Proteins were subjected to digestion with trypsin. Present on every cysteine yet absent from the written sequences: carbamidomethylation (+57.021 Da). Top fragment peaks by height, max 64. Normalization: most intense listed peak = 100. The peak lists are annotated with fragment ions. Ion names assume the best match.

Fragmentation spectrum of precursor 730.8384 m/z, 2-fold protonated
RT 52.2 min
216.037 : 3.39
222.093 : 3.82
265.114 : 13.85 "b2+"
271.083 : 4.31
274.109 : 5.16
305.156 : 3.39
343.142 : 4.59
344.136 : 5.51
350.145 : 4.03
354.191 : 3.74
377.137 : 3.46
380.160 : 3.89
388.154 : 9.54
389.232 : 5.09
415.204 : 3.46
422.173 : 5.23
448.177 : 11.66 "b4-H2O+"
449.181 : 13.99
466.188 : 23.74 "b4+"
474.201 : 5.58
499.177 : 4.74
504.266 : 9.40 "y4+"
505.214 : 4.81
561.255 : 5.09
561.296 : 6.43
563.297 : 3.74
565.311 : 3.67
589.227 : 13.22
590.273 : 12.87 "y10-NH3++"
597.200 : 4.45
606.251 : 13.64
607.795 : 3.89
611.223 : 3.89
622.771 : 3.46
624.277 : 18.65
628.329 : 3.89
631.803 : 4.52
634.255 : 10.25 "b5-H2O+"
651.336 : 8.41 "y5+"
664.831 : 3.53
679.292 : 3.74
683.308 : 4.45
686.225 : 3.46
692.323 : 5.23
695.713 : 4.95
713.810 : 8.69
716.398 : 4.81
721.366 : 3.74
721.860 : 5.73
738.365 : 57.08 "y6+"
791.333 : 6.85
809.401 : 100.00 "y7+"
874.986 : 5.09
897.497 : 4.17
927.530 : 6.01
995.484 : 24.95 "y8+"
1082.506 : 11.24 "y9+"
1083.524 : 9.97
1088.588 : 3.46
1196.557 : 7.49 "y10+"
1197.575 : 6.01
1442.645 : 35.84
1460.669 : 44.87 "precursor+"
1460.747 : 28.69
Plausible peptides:
* YTNSWASFDLEK, very strong
Elemental formula: C67H93N15O22 | Calculated monoisotopic mass: 1459.6620 Da | Intensity explained: 50% | Bond coverage: 7 of 11 | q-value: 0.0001 | Precursor neutral mass: 1459.662 Da | Residues whose order the peaks leave open: Y1-T2, D9-K12